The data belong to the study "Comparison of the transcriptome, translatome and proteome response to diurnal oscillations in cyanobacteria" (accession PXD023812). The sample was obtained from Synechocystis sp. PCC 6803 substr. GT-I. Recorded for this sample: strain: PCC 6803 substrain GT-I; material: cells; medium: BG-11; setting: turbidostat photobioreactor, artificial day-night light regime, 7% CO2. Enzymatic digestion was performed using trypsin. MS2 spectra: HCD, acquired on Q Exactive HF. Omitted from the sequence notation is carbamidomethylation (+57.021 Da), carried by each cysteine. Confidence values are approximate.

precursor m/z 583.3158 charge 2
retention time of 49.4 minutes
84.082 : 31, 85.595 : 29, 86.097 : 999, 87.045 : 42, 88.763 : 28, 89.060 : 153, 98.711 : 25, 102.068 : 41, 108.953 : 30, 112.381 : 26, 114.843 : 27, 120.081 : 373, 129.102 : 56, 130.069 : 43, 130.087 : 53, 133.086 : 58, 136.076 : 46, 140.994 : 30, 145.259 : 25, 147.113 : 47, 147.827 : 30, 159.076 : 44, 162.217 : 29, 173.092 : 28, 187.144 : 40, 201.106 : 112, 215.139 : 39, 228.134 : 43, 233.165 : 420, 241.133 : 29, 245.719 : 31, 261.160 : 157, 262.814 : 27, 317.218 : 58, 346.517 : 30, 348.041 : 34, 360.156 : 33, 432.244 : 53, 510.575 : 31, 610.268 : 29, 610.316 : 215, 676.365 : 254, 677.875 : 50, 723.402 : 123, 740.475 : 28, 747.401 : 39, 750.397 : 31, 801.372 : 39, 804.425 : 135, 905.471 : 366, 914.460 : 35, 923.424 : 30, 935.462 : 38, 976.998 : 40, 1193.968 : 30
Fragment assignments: y1 (147.113), y3 (317.218), y4 (432.244), y6 (676.365), y7 (747.401), y8 (804.425), y9 (905.471), b2 (261.160), y1-H2O (129.102), y1-NH3 (130.087), a2 (233.165), internal TG (159.076), internal LT-CO (187.144), internal LT (215.139), internal PFN(+0.98) (360.156), K-NH3 immonium (84.082), L/I immonium (86.097), F immonium (120.081)
Proposed peptides:
1) FLTGAPFN(+0.98)GLK: very strong, 99%
PTMs: deamidation on N8; Elemental formula: C56H84N12O15; Calculated mass: 1164.6179 Da; Precursor error: -0.7 ppm; Share of listed intensity explained: 65%; Backbone bonds with an ion: 7 of 10; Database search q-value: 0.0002; Source protein: Zeta-carotene desaturase (crtQ, P74306); Protein's organism: Synechocystis sp.; Precursor neutral mass: 1164.617 Da; Residues the ladder does not order: F1-L2, P6-F7, G9-L10